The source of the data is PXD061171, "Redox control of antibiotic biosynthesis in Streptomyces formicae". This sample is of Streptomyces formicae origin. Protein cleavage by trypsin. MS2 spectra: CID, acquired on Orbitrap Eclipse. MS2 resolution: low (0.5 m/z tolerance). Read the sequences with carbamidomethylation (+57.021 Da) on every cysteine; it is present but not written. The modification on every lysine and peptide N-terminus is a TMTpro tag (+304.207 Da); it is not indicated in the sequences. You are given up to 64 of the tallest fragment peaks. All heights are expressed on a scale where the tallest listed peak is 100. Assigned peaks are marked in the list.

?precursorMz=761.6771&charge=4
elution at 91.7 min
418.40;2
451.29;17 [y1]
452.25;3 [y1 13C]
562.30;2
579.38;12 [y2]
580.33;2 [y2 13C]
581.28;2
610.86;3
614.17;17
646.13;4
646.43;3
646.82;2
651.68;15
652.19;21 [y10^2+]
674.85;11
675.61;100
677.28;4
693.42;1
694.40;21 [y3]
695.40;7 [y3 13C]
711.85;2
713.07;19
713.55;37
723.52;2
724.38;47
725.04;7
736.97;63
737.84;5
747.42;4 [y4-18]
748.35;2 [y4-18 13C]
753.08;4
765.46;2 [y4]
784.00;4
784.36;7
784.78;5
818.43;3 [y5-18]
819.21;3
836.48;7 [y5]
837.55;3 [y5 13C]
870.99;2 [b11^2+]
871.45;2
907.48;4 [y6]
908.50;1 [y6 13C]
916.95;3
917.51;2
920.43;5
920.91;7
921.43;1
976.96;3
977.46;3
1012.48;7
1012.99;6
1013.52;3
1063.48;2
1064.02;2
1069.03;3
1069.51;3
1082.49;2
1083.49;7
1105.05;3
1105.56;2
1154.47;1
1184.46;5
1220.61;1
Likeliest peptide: DKPDFGNTADAVLALAAADQK
Estimated probability: 99%
Formula: C116[13C]21H222N28[15N]6O42
Monoisotopic mass: 3042.6808 Da
Error: -0.5 ppm
Intensity explained: 20%
Cleavages seen: 7 of 20
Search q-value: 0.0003
Protein match: Putative secreted protein (KY5_2393, A0A291Q6R1)
Position in protein: 314-334
Protein's organism: Streptomyces formicae
Order taken from the database: D1-A11, V12-L15